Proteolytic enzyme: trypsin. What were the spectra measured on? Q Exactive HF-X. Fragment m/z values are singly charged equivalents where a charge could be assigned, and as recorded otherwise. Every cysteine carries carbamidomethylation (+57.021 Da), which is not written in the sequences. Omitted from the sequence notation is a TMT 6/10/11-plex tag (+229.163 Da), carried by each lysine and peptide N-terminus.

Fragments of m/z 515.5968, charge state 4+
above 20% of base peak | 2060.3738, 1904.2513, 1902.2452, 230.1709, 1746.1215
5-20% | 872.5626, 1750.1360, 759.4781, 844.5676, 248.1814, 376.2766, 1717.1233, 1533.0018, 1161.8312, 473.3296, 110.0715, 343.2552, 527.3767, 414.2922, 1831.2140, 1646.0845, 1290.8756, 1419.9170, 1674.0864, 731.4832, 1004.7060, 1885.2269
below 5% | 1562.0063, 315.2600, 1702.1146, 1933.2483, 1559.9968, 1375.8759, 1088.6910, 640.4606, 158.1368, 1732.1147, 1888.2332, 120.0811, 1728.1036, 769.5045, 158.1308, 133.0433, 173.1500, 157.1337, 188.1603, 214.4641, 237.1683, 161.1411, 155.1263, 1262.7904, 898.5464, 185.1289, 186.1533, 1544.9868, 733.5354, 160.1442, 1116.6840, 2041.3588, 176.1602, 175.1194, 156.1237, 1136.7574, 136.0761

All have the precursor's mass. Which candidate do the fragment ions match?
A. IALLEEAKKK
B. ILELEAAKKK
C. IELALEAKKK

A: IALLEEAKKK. Matching b and y ions: 14 for A, 6 for B and 8 for C.

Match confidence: 99%
Explained peaks: 230.17 (intact tag) | 315.26 (a1) | 343.26 (b1) | 376.28 (y1) | 414.29 (b2) | 527.38 (b3) | 640.46 (b4) | 733.54 (y2) | 769.50 (b5) | 898.55 (b6) | 1161.83 (y4) | 1290.88 (y5) | 1419.92 (y6) | 1533.00 (y7) | 1646.08 (y8) | 1717.12 (y9)